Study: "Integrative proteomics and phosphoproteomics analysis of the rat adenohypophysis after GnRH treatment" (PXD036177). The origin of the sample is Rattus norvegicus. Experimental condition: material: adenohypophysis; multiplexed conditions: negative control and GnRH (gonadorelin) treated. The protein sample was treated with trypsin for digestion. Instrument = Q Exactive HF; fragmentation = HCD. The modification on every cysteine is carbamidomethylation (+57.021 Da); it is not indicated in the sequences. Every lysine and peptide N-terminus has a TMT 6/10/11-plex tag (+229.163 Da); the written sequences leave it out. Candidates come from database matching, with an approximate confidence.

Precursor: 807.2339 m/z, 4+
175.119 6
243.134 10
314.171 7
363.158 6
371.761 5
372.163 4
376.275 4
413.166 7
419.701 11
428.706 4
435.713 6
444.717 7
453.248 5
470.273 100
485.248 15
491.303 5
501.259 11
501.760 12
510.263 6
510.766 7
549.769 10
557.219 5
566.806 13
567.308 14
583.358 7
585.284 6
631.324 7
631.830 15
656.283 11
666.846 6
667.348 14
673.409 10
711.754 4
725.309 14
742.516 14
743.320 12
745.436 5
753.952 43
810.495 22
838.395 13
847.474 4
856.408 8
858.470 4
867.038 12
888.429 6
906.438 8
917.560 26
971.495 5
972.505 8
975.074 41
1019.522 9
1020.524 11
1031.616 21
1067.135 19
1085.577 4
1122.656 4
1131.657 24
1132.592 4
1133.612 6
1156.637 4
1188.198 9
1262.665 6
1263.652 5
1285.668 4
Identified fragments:
175.119	y1 +R
753.952	y11(2+)
810.495	y12(2+) +L
867.038	y13(2+) +I
1132.592	y10-NH3
566.806	y10-NH3(2+)
745.436	y11-NH3(2+)
567.308	y10-NH3(2+) iso1
ID: LFGTFGVISSVRILKPGRELPPDIR (30%); alternatively ATPLSLCALTAVDQSVLLLKPEAK (25%); alternatively something unlisted (45%)